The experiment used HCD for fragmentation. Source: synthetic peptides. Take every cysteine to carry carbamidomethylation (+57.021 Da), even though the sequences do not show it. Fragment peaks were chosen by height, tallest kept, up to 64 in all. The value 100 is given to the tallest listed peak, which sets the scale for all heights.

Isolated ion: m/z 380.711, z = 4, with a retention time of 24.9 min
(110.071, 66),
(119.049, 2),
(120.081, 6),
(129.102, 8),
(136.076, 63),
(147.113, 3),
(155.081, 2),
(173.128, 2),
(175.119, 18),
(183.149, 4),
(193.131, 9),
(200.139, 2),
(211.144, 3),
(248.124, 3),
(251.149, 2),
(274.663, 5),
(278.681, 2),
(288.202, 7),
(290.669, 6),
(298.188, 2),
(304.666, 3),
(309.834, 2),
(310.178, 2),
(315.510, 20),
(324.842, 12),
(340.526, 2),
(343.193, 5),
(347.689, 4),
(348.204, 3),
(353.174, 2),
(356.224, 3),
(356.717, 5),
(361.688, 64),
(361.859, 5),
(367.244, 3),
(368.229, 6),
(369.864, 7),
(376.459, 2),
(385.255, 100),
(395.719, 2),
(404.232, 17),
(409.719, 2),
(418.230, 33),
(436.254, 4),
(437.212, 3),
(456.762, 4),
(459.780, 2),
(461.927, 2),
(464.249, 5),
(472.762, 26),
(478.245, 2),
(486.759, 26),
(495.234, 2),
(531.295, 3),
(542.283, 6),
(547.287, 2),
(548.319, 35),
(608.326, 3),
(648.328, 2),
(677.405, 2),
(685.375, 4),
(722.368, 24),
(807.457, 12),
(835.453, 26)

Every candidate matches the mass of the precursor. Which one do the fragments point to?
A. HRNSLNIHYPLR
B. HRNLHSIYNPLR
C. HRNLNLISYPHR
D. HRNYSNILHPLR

A

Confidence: 0.99
Fragment annotation: {"110.071": "H immonium", "136.076": "Y immonium", "175.119": "y1", "183.149": "int. PL-CO", "193.131": "y3++", "211.144": "int. PL", "248.124": "b4++", "251.149": "int. IH", "274.663": "y4++", "288.202": "y2", "304.666": "b5++", "324.842": "b8+++", "343.193": "y5++", "353.174": "b6-NH3++", "361.688": "b6++", "367.244": "y3-H2O", "368.229": "y3-NH3", "376.459": "p-NH3++++", "385.255": "y3", "409.719": "b7-NH3++", "418.230": "b7++", "478.245": "b8-NH3++", "486.759": "b8++", "531.295": "y4-NH3", "548.319": "y4", "608.326": "b5", "685.375": "y5", "722.368": "b6", "807.457": "a7", "835.453": "b7"}